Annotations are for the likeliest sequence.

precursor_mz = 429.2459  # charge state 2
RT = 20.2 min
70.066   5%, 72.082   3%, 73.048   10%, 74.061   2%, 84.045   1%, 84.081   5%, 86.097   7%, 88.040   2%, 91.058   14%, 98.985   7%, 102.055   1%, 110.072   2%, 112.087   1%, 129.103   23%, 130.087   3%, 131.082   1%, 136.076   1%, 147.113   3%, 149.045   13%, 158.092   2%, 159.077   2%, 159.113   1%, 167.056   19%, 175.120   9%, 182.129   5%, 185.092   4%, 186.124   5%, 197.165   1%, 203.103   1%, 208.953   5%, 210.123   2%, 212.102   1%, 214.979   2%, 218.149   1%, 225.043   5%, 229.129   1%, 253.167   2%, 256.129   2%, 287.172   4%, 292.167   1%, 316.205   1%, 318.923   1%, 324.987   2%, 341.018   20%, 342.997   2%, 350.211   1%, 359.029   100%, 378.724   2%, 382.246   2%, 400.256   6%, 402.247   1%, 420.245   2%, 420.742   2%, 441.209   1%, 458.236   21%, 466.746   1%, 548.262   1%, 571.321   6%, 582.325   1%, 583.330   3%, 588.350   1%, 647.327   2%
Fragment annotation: 175.12 = y1 +R | 458.24 = y4 +PGE | 571.32 = y5 +L | 350.21 = y6²⁺ +K | 378.72 = y7²⁺ +G | 159.08 = b2 +TG | 287.17 = b3 +K | 400.26 = b4 +L | 158.09 = y1-NH3 | 441.21 = y4-NH3 | 382.25 = b4-H2O | 74.06 = a1 | 131.08 = a2 | 420.25 = prec-H2O²⁺ | 70.07 = immonium P | 84.05 = immonium E-H2O | 84.08 = immonium K-NH3 | 86.10 = immonium L/I | 102.06 = immonium E | 112.09 = immonium R-NH3
Suggested sequence: TGKLPGER
Estimated confidence: 98%
Competing matches: n/a
Modifications: none
Calculated mass: 856.4767 Da
Intensity explained: 23%
Taxon: Ectocarpus siliculosus
Neutral mass: 856.477 Da
Residues whose order the peaks leave open: P5-E7

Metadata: Organism of origin: Ectocarpus siliculosus. Recorded for this sample: strain: Ec32; material: histones from isolated nuclei; extract: acid-extracted histones, SDS-PAGE gel band, protease digest. Digest: trypsin. The fragmentation method was HCD, and the measurements were made on Q Exactive HF-X.